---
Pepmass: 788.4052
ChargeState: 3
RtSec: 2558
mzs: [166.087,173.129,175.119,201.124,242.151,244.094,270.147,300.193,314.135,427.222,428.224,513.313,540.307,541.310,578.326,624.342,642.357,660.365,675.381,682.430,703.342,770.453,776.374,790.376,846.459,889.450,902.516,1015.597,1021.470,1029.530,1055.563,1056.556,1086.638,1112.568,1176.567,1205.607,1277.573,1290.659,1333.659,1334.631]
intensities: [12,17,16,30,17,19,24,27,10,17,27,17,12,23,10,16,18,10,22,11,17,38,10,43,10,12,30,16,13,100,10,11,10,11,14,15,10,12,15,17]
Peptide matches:
  KAGIAQLYGIAGDTN[+0.9840]VSGDQQQK, probability 65%
  KAGIAQLYGIAGDTNVSGDQQQK as its M+1 isotope, probability 20%
Observed mass: 2362.194 Da
Marked peaks for the leading candidate: 703.342 [y6]; 790.376 [y7 +S]; 889.450 [y8 +V]; 1277.573 [y12]; 682.430 [b7]; 902.516 [b9 +YG]; 1015.597 [b10 +I]; 1086.638 [b11 +A]

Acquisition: The sample: organism: Pseudodiploria clivosa; material: coral nubbin (tissue with skeleton). The peptides result from digestion with trypsin. The instrument used was Orbitrap Fusion Lumos.